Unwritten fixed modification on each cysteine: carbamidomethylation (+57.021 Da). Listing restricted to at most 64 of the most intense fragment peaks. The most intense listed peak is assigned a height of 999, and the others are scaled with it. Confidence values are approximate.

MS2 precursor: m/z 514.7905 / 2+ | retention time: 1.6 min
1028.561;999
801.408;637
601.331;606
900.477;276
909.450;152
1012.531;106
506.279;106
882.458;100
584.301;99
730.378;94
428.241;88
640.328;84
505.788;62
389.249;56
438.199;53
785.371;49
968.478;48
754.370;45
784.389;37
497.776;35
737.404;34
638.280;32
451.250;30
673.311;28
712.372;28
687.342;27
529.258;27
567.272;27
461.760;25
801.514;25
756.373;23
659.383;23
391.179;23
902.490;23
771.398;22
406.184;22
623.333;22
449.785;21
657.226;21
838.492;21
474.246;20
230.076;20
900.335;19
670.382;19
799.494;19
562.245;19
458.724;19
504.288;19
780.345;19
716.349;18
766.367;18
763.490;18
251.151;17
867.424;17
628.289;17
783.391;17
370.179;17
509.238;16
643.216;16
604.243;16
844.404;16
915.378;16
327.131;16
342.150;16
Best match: KVAEPDNKK, probability 99%
Modified residues: none | Calculated monoisotopic mass: 1027.5662 Da | Precursor mass error: +0.2 ppm | Intensity explained: 48% | Bond coverage: 7 of 8 | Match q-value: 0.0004 | From protein: DNA topoisomerase 1 (Top1, Q04750) | Protein's organism: Mus musculus | Observed mass: 1027.566 Da
Peak annotations:
- 389.249: y3
- 601.331: y5
- 730.378: y6
- 801.408: y7
- 900.477: y8
- 640.328: b6
- 754.370: b7
- 882.458: b8
- 584.301: y5-NH3
- 783.391: y7-H2O
- 784.389: y7-NH3
- 505.788: parent-H2O^2+
- 506.279: parent-NH3^2+
- 230.076: DN internal
- 327.131: PDN internal

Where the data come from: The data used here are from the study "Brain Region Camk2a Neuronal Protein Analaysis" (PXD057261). Sample: Mus musculus. The sample: extract: BONCAT-labelled protein enrichment (DBCO beads). Digestion enzyme: trypsin. Instrument = timsTOF Pro.